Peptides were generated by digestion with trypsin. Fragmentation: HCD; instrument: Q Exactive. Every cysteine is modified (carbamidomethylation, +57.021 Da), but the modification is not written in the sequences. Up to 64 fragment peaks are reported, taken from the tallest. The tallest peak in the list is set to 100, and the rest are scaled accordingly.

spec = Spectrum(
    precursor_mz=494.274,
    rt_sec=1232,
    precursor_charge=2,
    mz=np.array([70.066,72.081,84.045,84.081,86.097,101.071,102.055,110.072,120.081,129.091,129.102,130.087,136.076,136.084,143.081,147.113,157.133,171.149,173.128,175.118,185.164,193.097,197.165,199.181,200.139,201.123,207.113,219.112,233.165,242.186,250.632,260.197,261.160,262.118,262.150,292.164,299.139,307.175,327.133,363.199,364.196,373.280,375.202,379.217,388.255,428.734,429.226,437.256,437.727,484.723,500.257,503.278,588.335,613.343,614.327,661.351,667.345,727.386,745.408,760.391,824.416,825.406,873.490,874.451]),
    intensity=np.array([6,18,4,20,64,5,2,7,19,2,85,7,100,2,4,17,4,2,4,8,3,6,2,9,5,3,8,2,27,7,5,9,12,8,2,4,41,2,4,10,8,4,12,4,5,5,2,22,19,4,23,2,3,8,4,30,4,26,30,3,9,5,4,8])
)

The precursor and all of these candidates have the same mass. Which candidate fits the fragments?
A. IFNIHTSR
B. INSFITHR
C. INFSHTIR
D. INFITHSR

Candidate A: IFNIHTSR. b and y ions matched in the spectrum: 13 for A, 3 for B, 6 for C and 9 for D.

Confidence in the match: 0.99
Peak labels:
- 86.097: immonium L/I
- 110.072: immonium H
- 120.081: immonium F
- 175.118: y1
- 233.165: a2
- 250.632: y4++
- 261.160: b2
- 262.150: y2
- 307.175: y5++
- 363.199: y3
- 364.196: y6++
- 375.202: b3
- 437.727: y7++
- 500.257: y4
- 613.343: y5
- 727.386: y6
- 874.451: y7